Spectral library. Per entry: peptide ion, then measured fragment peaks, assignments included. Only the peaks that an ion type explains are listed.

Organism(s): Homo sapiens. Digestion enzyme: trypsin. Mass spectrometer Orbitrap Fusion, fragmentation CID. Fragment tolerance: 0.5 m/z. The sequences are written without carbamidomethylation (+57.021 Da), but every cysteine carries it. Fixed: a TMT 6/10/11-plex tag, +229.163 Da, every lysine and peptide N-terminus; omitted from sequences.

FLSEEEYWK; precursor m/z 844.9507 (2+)
{376.3, 93} (y(1))
{562.4, 51} (y(2))
{706.3, 45} (b(4))
{725.3, 67} (y(3))
{835.4, 47} (b(5))
{964.2, 100} (b(6))
{983.3, 37} (y(5))
{1127.3, 50} (b(7))
{1199.3, 69} (y(7))
{1312.5, 44} (y(8))
ID confidence: 99%

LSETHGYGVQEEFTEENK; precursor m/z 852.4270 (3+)
{427.9, 16} (b(6) 2+)
{490.4, 26} (y(2))
{537.9, 32} (b(8) 2+)
{587.2, 15} (b(9) 2+)
{619.3, 31} (y(3))
{651.2, 31} (b(10) 2+)
{715.9, 45} (b(11) 2+)
{748.2, 33} (y(4))
{780.5, 100} (b(12) 2+)
{797.2, 24} (b(5))
{895.2, 22} (b(14)-H2O 2+)
{904.3, 18} (b(14) 2+)
{959.8, 16} (b(15)-H2O 2+)
{969.1, 17} (b(15) 2+)
{979.4, 15} (y(6)-NH3)
{996.3, 29} (y(6))
{1033.5, 40} (b(16) 2+)
{1254.3, 17} (y(8))
{1382.6, 15} (y(9))
ID confidence: 99%

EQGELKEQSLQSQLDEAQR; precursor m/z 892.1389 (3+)
{503.2, 43} (y(4))
{572.5, 22} (b(6) 2+)
{701.1, 20} (b(8) 2+)
{731.2, 18} (y(6))
{744.6, 24} (b(9) 2+)
{865.4, 100} (b(11) 2+)
{908.7, 14} (b(12) 2+)
{972.6, 20} (b(13) 2+)
{1001.6, 15} (y(15) 2+)
{1029.3, 16} (b(14) 2+)
{1086.7, 90} (b(15) 2+)
{1151.0, 40} (b(16) 2+)
{1250.6, 20} (b(18) 2+)
ID confidence: 99%